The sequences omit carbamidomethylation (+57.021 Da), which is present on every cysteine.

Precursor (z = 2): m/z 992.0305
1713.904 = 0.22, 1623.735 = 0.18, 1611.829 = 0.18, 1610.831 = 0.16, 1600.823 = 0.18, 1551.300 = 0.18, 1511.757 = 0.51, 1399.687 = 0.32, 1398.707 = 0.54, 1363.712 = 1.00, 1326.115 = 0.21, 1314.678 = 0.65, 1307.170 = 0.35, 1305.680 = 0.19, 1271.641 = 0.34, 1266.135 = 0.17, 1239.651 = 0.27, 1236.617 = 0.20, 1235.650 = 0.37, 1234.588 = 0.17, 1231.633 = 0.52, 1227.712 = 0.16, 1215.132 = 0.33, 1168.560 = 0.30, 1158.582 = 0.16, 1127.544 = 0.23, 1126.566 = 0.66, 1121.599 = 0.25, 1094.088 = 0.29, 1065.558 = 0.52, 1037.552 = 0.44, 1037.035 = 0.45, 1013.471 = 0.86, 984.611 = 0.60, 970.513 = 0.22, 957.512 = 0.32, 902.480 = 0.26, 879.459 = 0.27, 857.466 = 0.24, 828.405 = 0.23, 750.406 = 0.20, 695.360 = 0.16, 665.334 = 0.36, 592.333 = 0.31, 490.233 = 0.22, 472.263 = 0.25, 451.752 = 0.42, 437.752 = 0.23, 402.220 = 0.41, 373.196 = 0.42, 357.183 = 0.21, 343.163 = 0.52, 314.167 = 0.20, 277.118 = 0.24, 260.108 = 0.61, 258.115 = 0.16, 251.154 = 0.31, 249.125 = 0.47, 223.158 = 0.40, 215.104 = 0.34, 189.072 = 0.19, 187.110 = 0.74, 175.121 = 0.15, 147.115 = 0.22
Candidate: GMALVLYNEIEYAQAAVK (confidence 0.99)
PTMs: none
Formula: C90H143N21O27S
Mass error: +14.2 ppm
Share of listed intensity explained: 19%
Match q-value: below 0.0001
Protein match: Msx2-interacting protein (SPEN, Q96T58)
Position in protein: 553-570
Organism: Homo sapiens
Neutral mass: 1982.046 Da
Assigned peaks:
| m/z | ion |
|---|---|
| 147.12 | y1 |
| 189.07 | b2 |
| 260.11 | b3 |
| 373.20 | b4 |
| 472.26 | b5 |
| 750.41 | y7 |
| 879.46 | y8 |
| 1121.60 | y10 |
| 1235.65 | y11 |
| 1398.71 | y12 |
| 1511.76 | y13 |
| 1610.83 | y14 |
| 1611.83 | y14+i |

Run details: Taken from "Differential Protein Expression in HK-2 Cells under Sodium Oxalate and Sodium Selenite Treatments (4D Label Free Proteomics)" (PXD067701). Taxonomy: Homo sapiens. Human proximal tubular HK-2 cells were exposed to sodium oxalate (with sodium selenite also studied) to investigate oxalate-induced injury and ferroptosis by label-free proteomics. These runs hold untreated HK-2 cells and sodium oxalate-treated cells, three replicates each. Conditions of this sample: strain: HK-2; material: cells. Enzyme: trypsin. The instrument was Q Exactive, and the fragmentation method was HCD.